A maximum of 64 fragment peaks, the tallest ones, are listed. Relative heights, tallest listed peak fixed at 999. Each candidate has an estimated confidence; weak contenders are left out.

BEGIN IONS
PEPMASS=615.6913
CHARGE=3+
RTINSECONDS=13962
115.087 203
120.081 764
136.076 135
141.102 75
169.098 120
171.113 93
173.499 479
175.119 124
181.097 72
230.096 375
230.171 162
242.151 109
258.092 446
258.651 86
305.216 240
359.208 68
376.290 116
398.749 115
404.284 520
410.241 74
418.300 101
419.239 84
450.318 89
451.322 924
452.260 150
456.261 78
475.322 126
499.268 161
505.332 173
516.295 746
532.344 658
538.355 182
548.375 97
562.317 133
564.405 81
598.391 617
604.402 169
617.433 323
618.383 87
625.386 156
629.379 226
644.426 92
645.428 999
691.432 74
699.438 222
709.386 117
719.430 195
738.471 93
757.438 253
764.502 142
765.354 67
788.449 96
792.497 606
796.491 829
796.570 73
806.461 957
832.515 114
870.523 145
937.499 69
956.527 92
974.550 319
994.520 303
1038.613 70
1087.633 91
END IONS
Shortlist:
* (+304.21)-VAGIFPC(+57.02)PTFK(+304.21), 0.99
Modified residues: a TMTpro tag on the N-terminus, carbamidomethylation on C7 and a TMTpro tag on K11
Calculated monoisotopic mass: 1844.0516 Da
Precursor error: +0.3 ppm
Bonds covered: 10 of 10
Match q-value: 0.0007
Protein: Putative lipid scramblase CLPTM1 (Clptm1, Q8VBZ3)
Protein positions: 448-458
Measured neutral mass: 1844.052 Da
Assigned peaks: 645.428 = b4, 451.322 = y1, 796.491 = y4, 120.081 = imm(F), 532.344 = b3, 598.391 = y2, 792.497 = b5, 404.284 = b1, 258.092 = internal PC(+57.02), 230.096 = internal PC(+57.02)-CO, 617.433 = a4, 305.216 = cleaved tag, 699.438 = y3, 764.502 = a5, 475.322 = b2, 376.290 = a1, 398.749 = y4 2+, 242.151 = internal AGI, 171.113 = internal GI, 956.527 = y5
Probably co-isolated: (+304.21)-VTVSDPALQIPPFR/3 at m/z 615.36, with 175.119 = y1, 419.239 = y3, 505.332 = b2, 516.295 = y4, 604.402 = b3, 629.379 = y5, 691.432 = b4, 757.438 = y6, 806.461 = b5, 870.523 = y7, 974.550 = b7, 1038.613 = y9, 1087.633 = b8

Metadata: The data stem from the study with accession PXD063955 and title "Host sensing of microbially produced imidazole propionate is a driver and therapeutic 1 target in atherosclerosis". Organism: Mus musculus. enzyme=trypsin. MS2 spectra: HCD, acquired on Orbitrap Fusion.